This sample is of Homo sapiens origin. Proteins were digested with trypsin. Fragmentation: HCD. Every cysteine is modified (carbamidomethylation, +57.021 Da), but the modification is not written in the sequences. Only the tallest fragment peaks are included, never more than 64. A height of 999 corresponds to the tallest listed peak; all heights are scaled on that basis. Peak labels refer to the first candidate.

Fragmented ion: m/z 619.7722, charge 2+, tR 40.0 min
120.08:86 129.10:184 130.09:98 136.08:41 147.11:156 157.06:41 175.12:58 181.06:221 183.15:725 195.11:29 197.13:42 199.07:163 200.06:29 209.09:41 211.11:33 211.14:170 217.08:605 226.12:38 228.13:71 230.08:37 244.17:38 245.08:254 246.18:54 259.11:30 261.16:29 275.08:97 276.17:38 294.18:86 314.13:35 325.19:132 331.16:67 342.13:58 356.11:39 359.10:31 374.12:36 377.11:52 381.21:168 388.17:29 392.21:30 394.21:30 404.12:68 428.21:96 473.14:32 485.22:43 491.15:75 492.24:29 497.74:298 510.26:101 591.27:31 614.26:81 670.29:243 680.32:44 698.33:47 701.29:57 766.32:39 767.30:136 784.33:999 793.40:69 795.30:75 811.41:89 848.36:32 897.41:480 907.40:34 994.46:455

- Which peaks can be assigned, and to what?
  147.11	y_1
294.18	y_2
381.21	y_3
510.26	y_4
670.29	y_5
784.33	y_6
897.41	y_7
994.46	y_8
497.74	y_8^2+
245.08	b_2
342.13	b_3
129.10	y_1-18
130.09	y_1-17
276.17	y_2-18
492.24	y_4-18
766.32	y_6-18
767.30	y_6-17
217.08	a_2
314.13	a_3
183.15	int. PI-28
211.14	int. PI
228.13	int. IN
275.08	int. NC
325.19	int. PIN
359.10	int. CES-18
377.11	int. CES
388.17	int. INC
404.12	int. NCE
485.22	int. PINC
491.15	int. NCES
614.26	int. PINCE
701.29	int. PINCES
120.08	F immonium

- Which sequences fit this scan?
  DEPINCESFK
Posterior probability: 99%

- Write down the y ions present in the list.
  y1, y2, y3, y4, y5, y6, y7 and y8.

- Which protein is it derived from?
  Receptor-type tyrosine-protein phosphatase zeta (PTPRZ1, P23471), residues 2139 to 2148.

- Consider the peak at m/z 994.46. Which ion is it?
  The annotation at m/z 994.46 is y_8, which stands for the last 8 residues (PINCESFK), charge 1+.